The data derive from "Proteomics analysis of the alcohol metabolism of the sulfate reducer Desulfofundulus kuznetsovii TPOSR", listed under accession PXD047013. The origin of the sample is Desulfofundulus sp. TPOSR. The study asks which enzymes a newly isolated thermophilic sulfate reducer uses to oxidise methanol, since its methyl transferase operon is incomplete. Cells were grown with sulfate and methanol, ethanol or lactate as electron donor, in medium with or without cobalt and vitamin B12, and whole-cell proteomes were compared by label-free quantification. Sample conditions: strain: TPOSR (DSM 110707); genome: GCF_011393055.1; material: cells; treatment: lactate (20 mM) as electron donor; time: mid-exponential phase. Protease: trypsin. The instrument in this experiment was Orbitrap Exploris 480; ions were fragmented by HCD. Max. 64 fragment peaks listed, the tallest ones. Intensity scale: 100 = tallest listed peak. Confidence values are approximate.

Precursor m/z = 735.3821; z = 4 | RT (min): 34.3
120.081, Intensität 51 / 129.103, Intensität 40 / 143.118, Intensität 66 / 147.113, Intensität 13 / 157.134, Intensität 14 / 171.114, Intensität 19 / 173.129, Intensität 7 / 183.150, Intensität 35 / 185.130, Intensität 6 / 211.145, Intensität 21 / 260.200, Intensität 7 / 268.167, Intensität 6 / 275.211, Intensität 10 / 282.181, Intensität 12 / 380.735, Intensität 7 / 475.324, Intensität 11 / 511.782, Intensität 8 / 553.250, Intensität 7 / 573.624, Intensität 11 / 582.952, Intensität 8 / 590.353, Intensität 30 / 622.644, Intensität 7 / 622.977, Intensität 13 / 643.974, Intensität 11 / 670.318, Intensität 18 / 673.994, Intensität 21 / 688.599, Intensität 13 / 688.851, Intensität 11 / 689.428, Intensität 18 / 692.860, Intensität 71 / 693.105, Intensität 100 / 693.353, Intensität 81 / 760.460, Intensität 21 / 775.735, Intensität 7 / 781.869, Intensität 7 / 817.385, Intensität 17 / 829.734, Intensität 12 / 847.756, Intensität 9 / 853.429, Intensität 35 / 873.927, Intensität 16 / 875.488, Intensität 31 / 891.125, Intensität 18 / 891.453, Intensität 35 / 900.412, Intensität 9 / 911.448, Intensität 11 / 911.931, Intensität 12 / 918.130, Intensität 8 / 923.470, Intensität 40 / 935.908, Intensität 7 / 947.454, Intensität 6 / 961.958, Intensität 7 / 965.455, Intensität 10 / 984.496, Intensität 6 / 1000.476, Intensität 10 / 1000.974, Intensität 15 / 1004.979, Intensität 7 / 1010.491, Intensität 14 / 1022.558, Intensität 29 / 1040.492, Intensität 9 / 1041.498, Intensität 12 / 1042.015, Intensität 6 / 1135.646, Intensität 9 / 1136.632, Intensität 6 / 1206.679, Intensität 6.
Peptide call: GLPLAYNKDMQEDKEALFDAVDTVKK (99%)
Modified residues: none | Elemental formula: C130H208N32O43S | Precursor error: +6.8 ppm | Bond coverage: 14 of 25 | Measured neutral mass: 2937.499 Da
Peak annotations: 120.081 [imm F]; 129.103 [y1-18]; 143.118 [a2]; 147.113 [y1]; 171.114 [b2]; 268.167 [b3]; 275.211 [y2]; 282.181 [internal PLA]; 380.735 [y7(2+)]; 475.324 [y4]; 511.782 [y9(2+)]; 590.353 [y5]; 689.428 [y6]; 760.460 [y7]; 829.734 [y21(3+)]; 853.429 [y22(3+)]; 875.488 [y8]; 891.125 [y23(3+)]; 891.453 [y23(3+) 13C]; 923.470 [y24(3+)]; 1022.558 [y9]; 1135.646 [y10]; 1206.679 [y11]